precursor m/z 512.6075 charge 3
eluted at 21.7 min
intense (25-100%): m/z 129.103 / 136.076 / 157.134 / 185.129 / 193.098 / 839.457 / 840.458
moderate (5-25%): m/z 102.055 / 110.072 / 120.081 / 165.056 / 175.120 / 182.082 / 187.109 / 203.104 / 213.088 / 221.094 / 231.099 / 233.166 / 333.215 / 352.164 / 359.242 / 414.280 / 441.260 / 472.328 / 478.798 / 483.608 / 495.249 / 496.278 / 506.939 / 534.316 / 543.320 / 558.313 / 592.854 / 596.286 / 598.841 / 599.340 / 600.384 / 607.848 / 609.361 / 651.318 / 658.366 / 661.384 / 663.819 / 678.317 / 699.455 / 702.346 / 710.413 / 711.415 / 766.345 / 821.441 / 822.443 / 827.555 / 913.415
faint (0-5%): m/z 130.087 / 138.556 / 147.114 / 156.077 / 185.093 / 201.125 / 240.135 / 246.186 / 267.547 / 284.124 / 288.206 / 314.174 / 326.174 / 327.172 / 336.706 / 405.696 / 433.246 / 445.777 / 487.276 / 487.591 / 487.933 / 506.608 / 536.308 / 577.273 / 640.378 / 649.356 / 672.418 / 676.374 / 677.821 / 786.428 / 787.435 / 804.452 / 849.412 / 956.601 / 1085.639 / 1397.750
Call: GYTEEEKVQIALR
Probability correct: 99%
Alternative assignments: none
Mods: none; Calculated mass: 1534.7991 Da; Bonds covered: 11 of 12; Neutral mass: 1534.801 Da; Termini: one end was not made by the enzyme
Peaks accounted for:
  102.055 immonium E
  136.076 immonium Y
  175.120 y1
  193.098 a2
  221.094 b2
  288.206 y2
  359.242 y3
  414.280 y7++
  472.328 y4
  478.798 y8++
  506.608 prec-H2O+++
  506.939 prec-NH3+++
  534.316 y9-H2O++
  543.320 y9++
  598.841 y10-H2O++
  599.340 y10-NH3++
  600.384 y5
  607.848 y10++
  649.356 y11-H2O++
  658.366 y11++
  699.455 y6
  827.555 y7
  956.601 y8
  1085.639 y9

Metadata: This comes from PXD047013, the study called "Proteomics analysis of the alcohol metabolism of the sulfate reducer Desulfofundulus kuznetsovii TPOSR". Derived from Desulfofundulus sp. TPOSR. Sample details: strain: TPOSR (DSM 110707); genome: GCF_011393055.1; material: cells; treatment: methanol (20 mM) as electron donor; time: mid-exponential phase. Cleaved with trypsin. The spectra come from Orbitrap Exploris 480, and fragmentation was by HCD.